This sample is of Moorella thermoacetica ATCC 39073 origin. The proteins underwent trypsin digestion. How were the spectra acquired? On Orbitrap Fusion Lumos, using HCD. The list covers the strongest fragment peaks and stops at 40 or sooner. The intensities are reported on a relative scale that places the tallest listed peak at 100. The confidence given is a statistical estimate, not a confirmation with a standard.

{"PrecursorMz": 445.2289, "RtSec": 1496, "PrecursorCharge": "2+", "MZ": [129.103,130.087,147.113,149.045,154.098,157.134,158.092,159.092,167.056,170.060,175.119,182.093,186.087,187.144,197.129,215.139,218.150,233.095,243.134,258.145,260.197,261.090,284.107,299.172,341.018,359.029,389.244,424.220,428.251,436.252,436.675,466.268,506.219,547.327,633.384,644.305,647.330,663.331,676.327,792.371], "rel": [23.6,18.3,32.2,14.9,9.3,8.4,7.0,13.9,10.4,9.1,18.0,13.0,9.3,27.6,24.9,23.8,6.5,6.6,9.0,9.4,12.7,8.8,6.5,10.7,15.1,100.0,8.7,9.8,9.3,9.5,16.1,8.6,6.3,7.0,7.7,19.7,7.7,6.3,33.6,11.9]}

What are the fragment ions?
129.10 is y1-H2O; 130.09 is y1-NH3; 147.11 is y1; 215.14 is a2; 243.13 is b2; 258.15 is y2-H2O; 389.24 is y3; 647.33 is y5

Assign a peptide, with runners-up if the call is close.
ELEELEK [0.90]

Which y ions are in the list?
y1, y3 and y5.

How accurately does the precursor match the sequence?
Computed m/z 445.2293, giving -0.9 ppm error.